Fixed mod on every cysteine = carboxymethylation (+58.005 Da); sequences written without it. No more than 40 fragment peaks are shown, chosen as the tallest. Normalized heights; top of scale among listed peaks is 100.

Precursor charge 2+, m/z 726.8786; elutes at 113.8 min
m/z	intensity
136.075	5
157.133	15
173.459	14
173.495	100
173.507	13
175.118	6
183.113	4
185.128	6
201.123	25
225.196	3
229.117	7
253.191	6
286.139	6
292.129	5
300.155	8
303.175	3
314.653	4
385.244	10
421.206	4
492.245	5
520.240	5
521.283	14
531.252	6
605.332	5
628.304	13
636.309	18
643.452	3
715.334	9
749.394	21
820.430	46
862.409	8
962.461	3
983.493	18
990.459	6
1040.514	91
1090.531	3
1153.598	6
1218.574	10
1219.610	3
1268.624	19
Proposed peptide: ALN[+0.9840]LGYALDFAQR
Match confidence: 99%
Modified residues: deamidation on N3
Formula: C66H101N17O20
Calculated monoisotopic mass: 1451.7409 Da
Mass error: +1.2 ppm
Matched intensity: 58%
Bond coverage: 10 of 12
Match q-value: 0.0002
Ion assignments:
136.075 immonium Y
157.133 a(2)
175.118 y(1)
185.128 b(2)
201.123 LN[+0.9840]-28 internal
229.117 LN[+0.9840] internal
286.139 N[+0.9840]LG internal
292.129 GYA internal
300.155 b(3)
303.175 y(2)
492.245 y(8)^2
521.283 y(4)
636.309 y(5)
749.394 y(6)
820.430 y(7)
983.493 y(8)
1040.514 y(9)
1153.598 y(10)
1268.624 y(11)

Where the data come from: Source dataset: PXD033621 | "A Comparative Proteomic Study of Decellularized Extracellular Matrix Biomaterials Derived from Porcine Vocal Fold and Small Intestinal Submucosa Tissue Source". Species of origin: Sus scrofa. The sample: material: small intestinal submucosa; treatment: decellularized (commercial). The enzyme used for digestion was trypsin. These spectra were measured on Orbitrap Fusion.